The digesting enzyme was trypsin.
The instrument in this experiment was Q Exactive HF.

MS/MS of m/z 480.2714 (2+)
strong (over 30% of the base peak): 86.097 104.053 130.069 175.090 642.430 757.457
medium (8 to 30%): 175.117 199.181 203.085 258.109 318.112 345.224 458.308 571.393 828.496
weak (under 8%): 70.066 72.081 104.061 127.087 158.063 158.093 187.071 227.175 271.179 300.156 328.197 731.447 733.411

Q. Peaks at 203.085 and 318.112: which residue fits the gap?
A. The observed gap, 115.027, agrees with the residue mass of aspartate (D), 115.027.

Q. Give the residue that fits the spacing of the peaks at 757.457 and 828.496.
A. Taking the difference yields 71.039, in agreement with alanine (A), residue mass 71.037.

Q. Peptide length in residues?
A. 9 residues in total.

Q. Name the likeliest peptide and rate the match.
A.
* MADALLGIR - 0.98

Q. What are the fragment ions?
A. 104.053 -> immonium M, 175.090 -> a2, 757.457 -> y7, 642.430 -> y6, 86.097 -> immonium L/I, 458.308 -> y4, 828.496 -> y8, 203.085 -> b2, 318.112 -> b3, 345.224 -> y3, 175.117 -> y1, 571.393 -> y5, 199.181 -> int(LL-CO), 258.109 -> int(ADA), 300.156 -> int(DAL), 158.093 -> y1-NH3, 328.197 -> y3-NH3, 271.179 -> y2-NH3, 227.175 -> int(LL), 187.071 -> int(AD)

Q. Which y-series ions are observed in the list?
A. y1, y3, y4, y5, y6, y7 and y8.

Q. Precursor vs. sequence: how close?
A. The theoretical value, m/z 480.2708, yields a relative error of +1.3 ppm.